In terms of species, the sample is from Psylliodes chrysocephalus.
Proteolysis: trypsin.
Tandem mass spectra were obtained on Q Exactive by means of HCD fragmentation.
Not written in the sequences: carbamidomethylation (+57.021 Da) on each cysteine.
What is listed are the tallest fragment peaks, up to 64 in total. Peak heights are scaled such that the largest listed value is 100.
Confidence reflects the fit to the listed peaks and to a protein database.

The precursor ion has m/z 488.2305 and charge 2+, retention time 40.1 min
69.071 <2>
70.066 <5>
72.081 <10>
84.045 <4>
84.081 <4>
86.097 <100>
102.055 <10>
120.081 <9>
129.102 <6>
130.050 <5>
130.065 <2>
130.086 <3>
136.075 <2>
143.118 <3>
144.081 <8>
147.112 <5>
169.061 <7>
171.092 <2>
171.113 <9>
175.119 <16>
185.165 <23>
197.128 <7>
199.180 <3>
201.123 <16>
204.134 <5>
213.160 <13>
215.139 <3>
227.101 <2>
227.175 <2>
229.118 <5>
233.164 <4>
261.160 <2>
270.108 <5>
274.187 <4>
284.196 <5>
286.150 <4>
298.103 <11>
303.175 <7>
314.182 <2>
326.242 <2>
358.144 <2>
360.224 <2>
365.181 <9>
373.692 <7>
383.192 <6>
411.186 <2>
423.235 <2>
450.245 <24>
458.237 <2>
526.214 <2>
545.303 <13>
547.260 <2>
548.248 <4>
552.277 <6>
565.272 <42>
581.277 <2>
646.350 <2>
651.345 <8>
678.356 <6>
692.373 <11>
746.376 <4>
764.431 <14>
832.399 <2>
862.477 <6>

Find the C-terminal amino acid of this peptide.
Arginine [R].

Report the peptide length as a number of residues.
Peptide length = 8 residues.

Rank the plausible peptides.
(pyro)-QGEIDFQR
ID confidence: confident, 99%

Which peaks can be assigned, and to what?
175.12 = y1 | 303.18 = y2 | 450.25 = y3 | 565.27 = y4 | 678.36 = y5 | 169.06 = b2 | 298.10 = b3 | 411.19 = b4 | 526.21 = b5 | 286.15 = y2-NH3 | 547.26 = y4-H2O | 548.25 = y4-NH3 | 84.05 = a1 | 270.11 = a3 | 383.19 = a4 | 201.12 = int. ID-CO | 229.12 = int. ID | 86.10 = L/I immonium | 102.06 = E immonium | 120.08 = F immonium
Probably co-isolated: VIIVETFR (2+), giving 213.16 = b2 | 326.24 = b3 | 423.24 = y3 | 552.28 = y4 | 651.35 = y5 | 764.43 = y6